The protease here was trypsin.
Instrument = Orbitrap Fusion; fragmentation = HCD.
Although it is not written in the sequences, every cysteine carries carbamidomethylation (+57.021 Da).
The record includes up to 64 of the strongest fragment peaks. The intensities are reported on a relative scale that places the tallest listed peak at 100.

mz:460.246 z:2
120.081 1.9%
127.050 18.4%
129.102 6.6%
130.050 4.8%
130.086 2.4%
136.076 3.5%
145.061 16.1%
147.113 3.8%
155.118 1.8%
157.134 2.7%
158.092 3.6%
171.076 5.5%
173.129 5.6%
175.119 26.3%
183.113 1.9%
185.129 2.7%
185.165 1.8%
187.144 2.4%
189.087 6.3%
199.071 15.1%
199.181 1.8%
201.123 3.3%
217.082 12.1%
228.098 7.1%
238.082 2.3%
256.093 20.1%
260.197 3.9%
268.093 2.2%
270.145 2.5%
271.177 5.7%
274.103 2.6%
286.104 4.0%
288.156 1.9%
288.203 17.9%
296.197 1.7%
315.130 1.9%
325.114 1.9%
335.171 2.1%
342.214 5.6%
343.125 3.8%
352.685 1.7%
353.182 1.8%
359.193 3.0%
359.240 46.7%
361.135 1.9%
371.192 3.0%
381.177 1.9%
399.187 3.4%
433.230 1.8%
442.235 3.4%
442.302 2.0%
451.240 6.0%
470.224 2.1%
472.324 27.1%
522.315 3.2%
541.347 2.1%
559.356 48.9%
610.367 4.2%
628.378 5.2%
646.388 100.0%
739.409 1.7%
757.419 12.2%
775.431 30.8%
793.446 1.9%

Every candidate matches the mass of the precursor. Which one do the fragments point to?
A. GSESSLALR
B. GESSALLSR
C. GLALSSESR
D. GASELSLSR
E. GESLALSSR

Pick A, GSESSLALR.

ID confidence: 0.99
Annotation:
127.050: b2-H2O
145.061: b2
157.134: internal LA-CO
158.092: y1-NH3
173.129: internal SL-CO
175.119: y1
183.113: internal SL-H2O
185.129: internal LA
189.087: internal SE-CO
199.071: internal SE-H2O
201.123: internal SL
217.082: internal SE
256.093: b3-H2O
270.145: internal SSL-H2O
271.177: y2-NH3
274.103: b3
288.156: internal SSL
288.203: y2
342.214: y3-NH3
343.125: b4-H2O
359.193: internal SSLA
359.240: y3
361.135: b4
451.240: p-H2O^2
472.324: y4
541.347: y5-H2O
559.356: y5
628.378: y6-H2O
646.388: y6
757.419: y7-H2O
775.431: y7